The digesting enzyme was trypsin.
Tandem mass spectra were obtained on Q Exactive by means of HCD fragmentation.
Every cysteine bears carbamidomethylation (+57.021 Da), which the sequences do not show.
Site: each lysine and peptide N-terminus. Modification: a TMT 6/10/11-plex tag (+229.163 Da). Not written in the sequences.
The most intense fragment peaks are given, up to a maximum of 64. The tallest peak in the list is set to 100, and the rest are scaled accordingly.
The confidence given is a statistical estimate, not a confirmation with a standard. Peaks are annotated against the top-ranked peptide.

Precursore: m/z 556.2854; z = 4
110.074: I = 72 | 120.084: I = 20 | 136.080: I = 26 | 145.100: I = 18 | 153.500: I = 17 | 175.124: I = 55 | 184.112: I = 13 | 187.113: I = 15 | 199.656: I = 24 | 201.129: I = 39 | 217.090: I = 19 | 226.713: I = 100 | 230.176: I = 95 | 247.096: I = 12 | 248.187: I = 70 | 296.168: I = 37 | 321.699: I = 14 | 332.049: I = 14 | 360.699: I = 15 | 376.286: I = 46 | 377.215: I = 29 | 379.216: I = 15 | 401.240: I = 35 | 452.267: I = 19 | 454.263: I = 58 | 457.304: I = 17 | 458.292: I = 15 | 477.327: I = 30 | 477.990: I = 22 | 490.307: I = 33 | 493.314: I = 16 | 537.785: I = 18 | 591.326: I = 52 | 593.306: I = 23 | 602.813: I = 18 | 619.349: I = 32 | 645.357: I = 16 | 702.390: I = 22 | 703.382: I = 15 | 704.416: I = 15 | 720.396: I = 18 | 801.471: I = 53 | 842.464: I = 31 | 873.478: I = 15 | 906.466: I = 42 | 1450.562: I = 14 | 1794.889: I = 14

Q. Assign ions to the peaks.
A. y1 (175.12) | y4 (454.26) | y5 (591.33) | y5^2 (296.17) | y6 (704.42) | y7 (801.47) | y7^2 (401.24) | y10^2 (537.79) | b1 (377.22) | b2 (490.31) | b3 (619.35) | b4 (720.40) | b6 (906.47) | y11-18^2 (593.31) | b4-18 (702.39) | b6-64 (842.46) | int. DT (217.09) | immonium H (110.07) | cleaved tag (230.18) | b4-18+i (703.38)

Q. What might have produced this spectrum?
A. M(ox)IETADIEGDTPLHHAAR
Assignment confidence: confident

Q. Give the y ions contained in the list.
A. y1, y4, y5, y6, y7 and y10.